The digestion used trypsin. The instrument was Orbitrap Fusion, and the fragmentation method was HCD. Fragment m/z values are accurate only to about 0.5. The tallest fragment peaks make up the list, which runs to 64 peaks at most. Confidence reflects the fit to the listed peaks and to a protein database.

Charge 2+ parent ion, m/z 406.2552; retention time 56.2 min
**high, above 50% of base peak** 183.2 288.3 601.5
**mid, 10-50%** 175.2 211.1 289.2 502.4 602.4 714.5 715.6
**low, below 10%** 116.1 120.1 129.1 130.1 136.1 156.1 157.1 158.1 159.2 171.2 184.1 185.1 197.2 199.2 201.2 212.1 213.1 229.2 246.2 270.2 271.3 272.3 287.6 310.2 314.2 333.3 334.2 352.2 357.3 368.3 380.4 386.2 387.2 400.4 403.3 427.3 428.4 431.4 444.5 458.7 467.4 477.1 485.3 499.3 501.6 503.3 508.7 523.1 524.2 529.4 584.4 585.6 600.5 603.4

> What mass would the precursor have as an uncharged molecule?
810.496 Da = 2 × (m/z − 1.00728).

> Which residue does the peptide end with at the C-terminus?
Residue: arginine (R).

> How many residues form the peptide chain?
Residue count: 7.

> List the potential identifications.
PIVVDLR
Probability: 99%
Alternative assignments: none

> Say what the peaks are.
158.1,y1-NH3+
175.2,y1+
183.2,a2+
211.1,b2+
271.3,y2-NH3+
288.3,y2+
310.2,b3+
386.2,y3-NH3+
403.3,y3+
485.3,y4-NH3+
502.4,y4+
503.3,y4+ isotope
601.5,y5+
602.4,y5+ isotope
714.5,y6+
715.6,y6+ isotope

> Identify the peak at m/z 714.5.
m/z 714.5 corresponds to y6+, i.e. the last 6 residues (IVVDLR), charge 1+.

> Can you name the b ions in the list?
b2 and b3.